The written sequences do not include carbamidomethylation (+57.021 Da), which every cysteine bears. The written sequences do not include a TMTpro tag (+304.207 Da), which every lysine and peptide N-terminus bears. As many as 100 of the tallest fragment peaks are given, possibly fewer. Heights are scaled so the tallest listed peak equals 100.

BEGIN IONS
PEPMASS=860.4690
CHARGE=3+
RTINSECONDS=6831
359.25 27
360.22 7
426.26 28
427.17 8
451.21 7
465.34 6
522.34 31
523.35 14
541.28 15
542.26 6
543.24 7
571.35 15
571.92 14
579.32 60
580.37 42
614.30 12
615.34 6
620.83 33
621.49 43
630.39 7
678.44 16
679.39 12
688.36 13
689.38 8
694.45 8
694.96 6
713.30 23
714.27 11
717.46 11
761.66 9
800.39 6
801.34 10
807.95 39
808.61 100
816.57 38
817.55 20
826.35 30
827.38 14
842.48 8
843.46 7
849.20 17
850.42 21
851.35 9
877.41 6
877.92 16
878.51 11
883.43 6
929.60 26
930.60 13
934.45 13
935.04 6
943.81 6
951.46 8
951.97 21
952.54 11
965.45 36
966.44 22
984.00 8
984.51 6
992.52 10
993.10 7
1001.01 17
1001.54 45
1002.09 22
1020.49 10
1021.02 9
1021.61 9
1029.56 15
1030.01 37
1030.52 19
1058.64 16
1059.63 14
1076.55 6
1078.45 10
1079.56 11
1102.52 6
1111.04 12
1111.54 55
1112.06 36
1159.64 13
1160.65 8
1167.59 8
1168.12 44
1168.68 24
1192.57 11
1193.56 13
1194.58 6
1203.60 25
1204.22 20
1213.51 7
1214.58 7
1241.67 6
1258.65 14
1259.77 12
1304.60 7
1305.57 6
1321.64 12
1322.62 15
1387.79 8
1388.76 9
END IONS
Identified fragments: 359.25 y3; 360.22 y3 iso1; 522.34 y4; 523.35 y4 iso1; 579.32 y5; 678.44 y6; 694.45 b10(2+); 717.46 b4; 761.66 y14(2+); 807.95 b12(2+); 816.57 b5; 817.55 b5 iso1; 850.42 y8; 851.35 y8 iso1; 929.60 b6; 930.60 b6 iso1; 951.97 b15(2+); 965.45 y9; 966.44 y9 iso1; 1001.01 b16(2+); 1030.01 b17(2+); 1058.64 b7; 1078.45 y10; 1111.54 b18(2+); 1159.64 b8; 1160.65 b8 iso1; 1168.12 b19(2+); 1192.57 y11; 1203.60 b20(2+); 1304.60 y12-17; 1305.57 y12-17 iso1; 1321.64 y12; 1387.79 b10
Putative IDs: {"ELGLVIETVENLDGDVGYLAR": 0.99}
Modifications: only the fixed ones
Elemental formula: C108[13C]7H188N26[15N]2O38
Calculated mass: 2578.3815 Da
Error: +1.4 ppm
Backbone bonds with an ion: 16 of 20
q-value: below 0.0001
From protein: DeoR-family transcriptional regulator (KY5_1439c, A0A291Q4N6)
Location: 65-85
Organism: Streptomyces formicae
Order not shown by the fragments: E1-L4, G14-D15

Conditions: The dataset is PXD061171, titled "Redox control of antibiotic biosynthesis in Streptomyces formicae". The sample comes from Streptomyces formicae. Conditions of this sample: material: whole-cell biomass; medium: SFM agar; time: 5 days growth. The peptides result from digestion with trypsin. The peptide ions were fragmented by CID; the mass spectrometer was Orbitrap Eclipse. The fragment scans are low resolution (about ±0.5 m/z).